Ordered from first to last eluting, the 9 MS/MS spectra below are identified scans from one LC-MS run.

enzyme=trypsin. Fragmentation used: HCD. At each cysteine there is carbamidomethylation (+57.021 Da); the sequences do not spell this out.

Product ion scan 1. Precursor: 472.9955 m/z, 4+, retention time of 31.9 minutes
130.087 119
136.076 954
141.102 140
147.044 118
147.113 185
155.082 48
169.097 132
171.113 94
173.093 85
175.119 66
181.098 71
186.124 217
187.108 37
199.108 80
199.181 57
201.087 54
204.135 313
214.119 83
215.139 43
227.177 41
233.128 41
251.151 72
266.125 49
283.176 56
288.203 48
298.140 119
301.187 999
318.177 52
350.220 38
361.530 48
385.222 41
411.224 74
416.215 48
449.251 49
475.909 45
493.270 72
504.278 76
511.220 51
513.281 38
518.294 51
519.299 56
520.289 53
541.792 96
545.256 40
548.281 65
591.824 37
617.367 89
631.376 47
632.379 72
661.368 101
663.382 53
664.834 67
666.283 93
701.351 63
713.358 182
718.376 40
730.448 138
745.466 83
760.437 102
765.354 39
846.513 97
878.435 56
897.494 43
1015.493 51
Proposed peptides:
1. YPAELHLVHQGVEDPGK [90%]
Precursor mass error: +2.6 ppm
Identified fragments: y1-NH3+ 130.087; Imm-Y 136.076; internal PA-CO 141.102; y1+ 147.113; internal PG 155.082; internal PA 169.097; internal AE-CO 173.093; y2-H2O+ 186.124; y2-NH3+ 187.108; internal AE 201.087; y2+ 204.135; a2+ 233.128; internal LH 251.151; internal HQ 266.125; y3-H2O+ 283.176; internal PAE 298.140; y3+ 301.187; internal HLV 350.220; internal PAEL 411.224; y4+ 416.215; y5+ 545.256; internal PAELH 548.281; internal PAELHL 661.368; y7+ 701.351

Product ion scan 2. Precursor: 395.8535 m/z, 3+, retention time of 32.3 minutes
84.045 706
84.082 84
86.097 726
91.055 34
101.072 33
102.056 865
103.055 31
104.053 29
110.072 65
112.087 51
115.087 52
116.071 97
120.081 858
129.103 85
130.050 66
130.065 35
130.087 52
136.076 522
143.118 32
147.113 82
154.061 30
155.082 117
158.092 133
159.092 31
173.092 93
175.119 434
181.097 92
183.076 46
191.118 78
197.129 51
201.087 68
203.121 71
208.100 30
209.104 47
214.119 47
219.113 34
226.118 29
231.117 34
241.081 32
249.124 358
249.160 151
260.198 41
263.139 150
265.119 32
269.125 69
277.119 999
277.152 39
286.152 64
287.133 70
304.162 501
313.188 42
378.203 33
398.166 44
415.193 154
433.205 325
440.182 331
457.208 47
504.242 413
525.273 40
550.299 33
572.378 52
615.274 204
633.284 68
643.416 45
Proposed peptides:
1. FEYIEAEER [99%]
Precursor mass error: +3.1 ppm
Identified fragments: Imm-E-H2O 84.045; Imm-L/I 86.097; Imm-E 102.056; Imm-R-NH3 112.087; Imm-F 120.081; Imm-Y 136.076; y1-NH3+ 158.092; internal EA-CO 173.092; y1+ 175.119; internal EA-H2O 183.076; internal EA 201.087; y3-H2O++ 208.100; a2+ 249.124; b2+ 277.119; y2-H2O+ 286.152; y2-NH3+ 287.133; y2+ 304.162; y3-H2O+ 415.193; y3+ 433.205; b3+ 440.182; y4+ 504.242; y5-H2O+ 615.274; y5+ 633.284

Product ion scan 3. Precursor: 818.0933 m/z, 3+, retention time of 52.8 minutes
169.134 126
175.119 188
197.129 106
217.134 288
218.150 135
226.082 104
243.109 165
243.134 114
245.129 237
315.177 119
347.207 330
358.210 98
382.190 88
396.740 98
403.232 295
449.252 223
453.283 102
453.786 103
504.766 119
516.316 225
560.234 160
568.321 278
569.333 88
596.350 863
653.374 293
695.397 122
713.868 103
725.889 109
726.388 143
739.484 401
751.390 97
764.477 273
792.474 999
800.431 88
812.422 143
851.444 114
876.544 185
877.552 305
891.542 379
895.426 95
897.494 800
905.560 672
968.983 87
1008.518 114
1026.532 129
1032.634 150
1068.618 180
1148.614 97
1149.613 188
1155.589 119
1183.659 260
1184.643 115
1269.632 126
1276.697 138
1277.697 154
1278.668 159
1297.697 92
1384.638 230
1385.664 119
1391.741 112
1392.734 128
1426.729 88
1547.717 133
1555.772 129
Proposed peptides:
1. TGRPALPVLYDNEEPFHIGQAK [99%]
Precursor mass error: +1.4 ppm
Identified fragments: internal PV-CO 169.134; internal PV 197.129; internal PF-CO 217.134; y2+ 218.150; internal PF 245.129; b3+ 315.177; b7++ 347.207; internal PFH 382.190; b8++ 396.740; y4+ 403.232; y8++ 449.252; b9++ 453.283; b9++ M+1 453.786; y9-H2O++ 504.766; y5+ 516.316; b6+ 596.350; y6+ 653.374; b13++ 713.868; a8+ 764.477; b8+ 792.474; y7+ 800.431; precursor-NH3+++ 812.422; y8+ 897.494; b9+ 905.560; b17++ 968.983; y9-H2O+ 1008.518; y9+ 1026.532; b10+ 1068.618; y10+ 1155.589; b11+ 1183.659; y11+ 1269.632; b12+ 1297.697; y12+ 1384.638; b13+ 1426.729; y13+ 1547.717; b14+ 1555.772

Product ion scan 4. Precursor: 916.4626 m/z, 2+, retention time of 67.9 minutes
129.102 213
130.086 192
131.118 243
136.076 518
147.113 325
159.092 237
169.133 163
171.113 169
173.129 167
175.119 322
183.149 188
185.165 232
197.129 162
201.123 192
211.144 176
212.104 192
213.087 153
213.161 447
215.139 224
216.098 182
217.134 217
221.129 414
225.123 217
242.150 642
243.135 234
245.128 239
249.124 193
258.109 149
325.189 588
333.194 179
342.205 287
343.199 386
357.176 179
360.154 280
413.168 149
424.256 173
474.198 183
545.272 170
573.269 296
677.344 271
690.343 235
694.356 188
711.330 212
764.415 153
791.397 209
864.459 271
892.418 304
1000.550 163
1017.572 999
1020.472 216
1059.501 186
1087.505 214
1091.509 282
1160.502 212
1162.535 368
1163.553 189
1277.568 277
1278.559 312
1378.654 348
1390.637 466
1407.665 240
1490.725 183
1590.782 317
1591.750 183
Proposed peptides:
1. LQTVLDAAQSDLDEWK [99%]
Precursor mass error: +5.8 ppm
Identified fragments: y1-H2O+ 129.102; y1-NH3+ 130.086; y1+ 147.113; Imm-W 159.092; b2-NH3+ 225.123; b2+ 242.150; internal DAA 258.109; b3-H2O+ 325.189; y2+ 333.194; b3+ 343.199; b4-H2O+ 424.256; y10-NH3++ 573.269; y5+ 690.343; y7+ 892.418; y8+ 1020.472; y9+ 1091.509; y10+ 1162.535; y11+ 1277.568; y12+ 1390.637; y14+ 1590.782

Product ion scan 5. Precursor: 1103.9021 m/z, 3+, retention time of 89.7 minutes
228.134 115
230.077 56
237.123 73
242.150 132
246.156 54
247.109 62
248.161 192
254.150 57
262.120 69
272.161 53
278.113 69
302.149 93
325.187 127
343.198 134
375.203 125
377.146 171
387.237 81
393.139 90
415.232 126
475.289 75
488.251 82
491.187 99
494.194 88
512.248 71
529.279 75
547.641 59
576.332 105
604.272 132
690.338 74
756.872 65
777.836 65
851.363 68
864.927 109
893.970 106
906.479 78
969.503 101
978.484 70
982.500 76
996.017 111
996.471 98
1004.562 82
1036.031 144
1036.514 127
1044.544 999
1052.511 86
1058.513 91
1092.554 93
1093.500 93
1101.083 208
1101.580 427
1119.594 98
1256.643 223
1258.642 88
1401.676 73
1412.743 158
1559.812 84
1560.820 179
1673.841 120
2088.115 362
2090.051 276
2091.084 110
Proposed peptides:
1. AGLTYNDFNILPGFINFGVHDVSLETNITK [99%]
Precursor mass error: +3.8 ppm
Identified fragments: internal NI 228.134; internal ND 230.077; b3+ 242.150; y2+ 248.161; internal GLT-H2O 254.150; internal FN 262.120; internal GLT 272.161; internal YN 278.113; internal PGF 302.149; b4-H2O+ 325.187; b4+ 343.198; internal FNI 375.203; internal NDF 377.146; internal YND 393.139; internal LPGF 415.232; y4+ 475.289; b5-H2O+ 488.251; internal NDFN 491.187; internal PGFIN 529.279; y5+ 576.332; y16++ 893.970; y18++ 996.017; y9+ 1004.562; y19-NH3++ 1036.031; y19++ 1044.544; y20++ 1101.083; y10-H2O+ 1101.580; y10+ 1119.594; y11+ 1256.643; y13+ 1412.743; y14+ 1559.812; y15+ 1673.841

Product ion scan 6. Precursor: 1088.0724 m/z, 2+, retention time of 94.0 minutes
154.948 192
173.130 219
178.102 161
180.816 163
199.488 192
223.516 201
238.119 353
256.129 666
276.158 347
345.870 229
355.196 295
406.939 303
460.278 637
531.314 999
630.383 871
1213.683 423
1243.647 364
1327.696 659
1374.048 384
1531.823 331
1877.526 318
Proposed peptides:
1. ATTVAEFQNELNQVVAALEK [90%]
Precursor mass error: +3.8 ppm
Identified fragments: b3-H2O+ 256.129; y2+ 276.158; b4-H2O+ 355.196; y4+ 460.278; y5+ 531.314; y6+ 630.383; y11+ 1213.683

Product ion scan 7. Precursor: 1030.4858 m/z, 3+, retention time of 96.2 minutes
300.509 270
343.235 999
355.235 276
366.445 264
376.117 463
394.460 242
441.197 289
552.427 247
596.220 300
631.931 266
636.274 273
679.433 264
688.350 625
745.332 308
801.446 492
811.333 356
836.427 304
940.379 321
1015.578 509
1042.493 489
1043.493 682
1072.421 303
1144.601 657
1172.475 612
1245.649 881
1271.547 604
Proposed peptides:
1. EQQGEQEEVDVVMDEVTETIISEEPVK [90%]
Precursor mass error: +2.4 ppm
Identified fragments: y3+ 343.235; internal MDE 376.117; y6+ 688.350; y7+ 801.446; b7-H2O+ 811.333; b8-H2O+ 940.379; y9+ 1015.578; y10+ 1144.601; b10+ 1172.475; y11+ 1245.649; b11+ 1271.547

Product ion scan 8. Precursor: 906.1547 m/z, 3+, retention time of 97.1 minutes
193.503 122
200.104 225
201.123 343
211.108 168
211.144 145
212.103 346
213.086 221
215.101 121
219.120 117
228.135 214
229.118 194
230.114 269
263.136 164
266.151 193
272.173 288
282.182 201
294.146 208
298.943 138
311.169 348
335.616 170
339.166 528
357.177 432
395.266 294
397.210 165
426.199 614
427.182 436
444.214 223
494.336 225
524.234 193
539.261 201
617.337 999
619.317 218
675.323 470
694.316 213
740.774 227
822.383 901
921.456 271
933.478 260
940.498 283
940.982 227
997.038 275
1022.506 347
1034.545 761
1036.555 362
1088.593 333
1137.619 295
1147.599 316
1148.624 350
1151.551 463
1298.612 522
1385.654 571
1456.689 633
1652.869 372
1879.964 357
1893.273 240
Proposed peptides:
1. QTVDPLALVQTFQQLTGMKPEMLK [90%]
Precursor mass error: +3.1 ppm
Identified fragments: b2-H2O+ 212.103; b2-NH3+ 213.086; b2+ 230.114; internal PLA 282.182; b3-H2O+ 311.169; internal PLAL 395.266; internal DPLA 397.210; b4-H2O+ 426.199; b4-NH3+ 427.182; b4+ 444.214; internal PLALV 494.336; b5-NH3+ 524.234; y5+ 617.337; y8+ 933.478; y9+ 1034.545; y19++ 1088.593; y10+ 1147.599; b11-H2O+ 1148.624
Probably co-isolated: EVQASFETVFGGNWNK/2 at m/z 906.94, with b2+ 229.118; b3+ 357.177; y6+ 675.323; y8+ 921.456; y9+ 1022.506; y10+ 1151.551; y11+ 1298.612; y12+ 1385.654; y13+ 1456.689

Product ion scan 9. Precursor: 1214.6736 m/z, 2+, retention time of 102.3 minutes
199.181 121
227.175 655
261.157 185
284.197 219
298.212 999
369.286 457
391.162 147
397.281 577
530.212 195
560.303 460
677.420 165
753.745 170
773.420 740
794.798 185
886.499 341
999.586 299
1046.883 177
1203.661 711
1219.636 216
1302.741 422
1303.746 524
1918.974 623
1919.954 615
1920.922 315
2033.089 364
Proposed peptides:
1. ILAVIGDEDTVVGFLLGGVGELNK [90%]
Precursor mass error: +2.7 ppm
Identified fragments: a2+ 199.181; b2+ 227.175; y2+ 261.157; internal LAV 284.197; b3+ 298.212; a4+ 369.286; b4+ 397.281; y5+ 560.303; y8+ 773.420; y9+ 886.499; y10+ 999.586; y13+ 1302.741; y13+ M+1 1303.746; y19+ 1918.974